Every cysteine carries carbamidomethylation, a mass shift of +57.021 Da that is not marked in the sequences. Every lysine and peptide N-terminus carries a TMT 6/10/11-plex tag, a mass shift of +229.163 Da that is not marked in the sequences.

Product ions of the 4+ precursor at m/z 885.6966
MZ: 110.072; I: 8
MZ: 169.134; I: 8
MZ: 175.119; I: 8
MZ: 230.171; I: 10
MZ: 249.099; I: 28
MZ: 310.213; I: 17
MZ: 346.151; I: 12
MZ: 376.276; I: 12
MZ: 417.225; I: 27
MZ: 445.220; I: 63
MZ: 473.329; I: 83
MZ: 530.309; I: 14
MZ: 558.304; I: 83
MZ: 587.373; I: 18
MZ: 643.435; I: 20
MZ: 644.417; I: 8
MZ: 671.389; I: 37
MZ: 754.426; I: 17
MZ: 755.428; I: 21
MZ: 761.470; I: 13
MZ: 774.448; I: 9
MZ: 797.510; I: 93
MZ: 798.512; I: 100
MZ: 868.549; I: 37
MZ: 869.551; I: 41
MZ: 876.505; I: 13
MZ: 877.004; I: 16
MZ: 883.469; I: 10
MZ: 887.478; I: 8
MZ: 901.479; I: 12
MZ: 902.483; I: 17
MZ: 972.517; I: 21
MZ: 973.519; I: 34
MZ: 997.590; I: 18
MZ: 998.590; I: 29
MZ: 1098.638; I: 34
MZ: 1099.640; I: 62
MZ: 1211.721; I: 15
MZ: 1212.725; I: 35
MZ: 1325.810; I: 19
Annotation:
643.435	y_4
376.276	y_1
230.171	tag ion
110.072	imm(H)
Best hit: APWGCVGHGALYHSQSPEAFFAHCPGIK
Estimated probability: 0.60
Other possibilities: something else (prob. 0.40)

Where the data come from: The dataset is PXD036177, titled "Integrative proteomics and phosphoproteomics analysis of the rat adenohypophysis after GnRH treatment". The sample derives from Rattus norvegicus. Conditions of this sample: material: adenohypophysis; multiplexed conditions: negative control and GnRH (gonadorelin) treated. Peptides were produced with trypsin as the protease. Instrument: Q Exactive HF; fragmentation: HCD.